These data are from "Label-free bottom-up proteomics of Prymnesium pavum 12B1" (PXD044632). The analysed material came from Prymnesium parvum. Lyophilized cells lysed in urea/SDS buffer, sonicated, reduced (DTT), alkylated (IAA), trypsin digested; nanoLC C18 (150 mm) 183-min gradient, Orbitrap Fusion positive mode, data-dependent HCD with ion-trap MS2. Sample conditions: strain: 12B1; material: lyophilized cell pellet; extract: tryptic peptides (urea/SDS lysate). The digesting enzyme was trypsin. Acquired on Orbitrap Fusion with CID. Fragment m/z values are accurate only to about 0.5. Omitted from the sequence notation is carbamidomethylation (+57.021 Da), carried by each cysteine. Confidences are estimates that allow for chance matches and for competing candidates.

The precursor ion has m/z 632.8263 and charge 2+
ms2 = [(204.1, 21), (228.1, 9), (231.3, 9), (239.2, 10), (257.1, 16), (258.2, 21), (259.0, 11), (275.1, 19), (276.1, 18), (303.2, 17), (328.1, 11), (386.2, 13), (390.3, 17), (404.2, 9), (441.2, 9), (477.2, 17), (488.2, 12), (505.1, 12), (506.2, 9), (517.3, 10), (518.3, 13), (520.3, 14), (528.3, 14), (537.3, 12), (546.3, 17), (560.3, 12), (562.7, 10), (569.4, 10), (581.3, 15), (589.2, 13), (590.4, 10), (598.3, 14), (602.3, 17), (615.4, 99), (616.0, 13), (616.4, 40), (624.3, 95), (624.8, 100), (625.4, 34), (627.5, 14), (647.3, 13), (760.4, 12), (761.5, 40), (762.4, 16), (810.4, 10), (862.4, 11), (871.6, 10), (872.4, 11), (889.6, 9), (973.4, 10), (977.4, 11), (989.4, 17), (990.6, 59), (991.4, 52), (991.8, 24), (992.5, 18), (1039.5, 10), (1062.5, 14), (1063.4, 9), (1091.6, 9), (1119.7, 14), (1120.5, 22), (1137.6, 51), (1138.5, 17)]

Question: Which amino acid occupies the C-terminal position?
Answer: K (lysine).

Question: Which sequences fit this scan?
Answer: KFTQENLEQK - 99%

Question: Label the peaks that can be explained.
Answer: 275.1 -> y2, 404.2 -> y3, 517.3 -> y4, 760.4 -> y6, 989.4 -> y8, 505.1 -> b4, 990.6 -> b8, 257.1 -> y2-H2O, 386.2 -> y3-H2O, 488.2 -> b4-NH3, 973.4 -> b8-NH3, 477.2 -> a4, 258.2 -> b2-H2O or y2-NH3, 624.8 -> precursor-NH3 2+